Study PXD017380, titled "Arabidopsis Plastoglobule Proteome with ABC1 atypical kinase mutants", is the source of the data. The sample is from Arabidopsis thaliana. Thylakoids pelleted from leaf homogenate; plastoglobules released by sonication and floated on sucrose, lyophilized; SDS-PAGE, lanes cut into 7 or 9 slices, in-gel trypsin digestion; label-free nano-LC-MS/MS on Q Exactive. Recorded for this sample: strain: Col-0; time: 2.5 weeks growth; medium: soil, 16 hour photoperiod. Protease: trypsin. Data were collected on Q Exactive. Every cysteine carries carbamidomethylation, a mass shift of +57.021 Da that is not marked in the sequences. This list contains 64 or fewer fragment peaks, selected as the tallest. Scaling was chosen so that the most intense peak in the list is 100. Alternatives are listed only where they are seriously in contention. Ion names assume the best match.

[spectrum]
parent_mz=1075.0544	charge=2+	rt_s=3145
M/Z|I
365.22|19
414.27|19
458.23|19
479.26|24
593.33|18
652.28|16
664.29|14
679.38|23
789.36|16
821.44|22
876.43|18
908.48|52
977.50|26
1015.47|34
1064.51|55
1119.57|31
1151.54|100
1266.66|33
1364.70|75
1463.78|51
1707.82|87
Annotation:
y3: 365.22
y5: 593.33
y7: 821.44
y8: 908.48
y12: 1364.70
y13: 1463.78
y15: 1707.82
b10: 1015.47
First choice: ISAGIEDVDDLISDLDIAFK
Match confidence: 90%
Modified residues: none
Monoisotopic mass: 2148.0838 Da
Bond coverage: 8 of 19
Order not shown by the fragments: I1-I5, E6-D7, D14-L15, D16-I17, A18-K20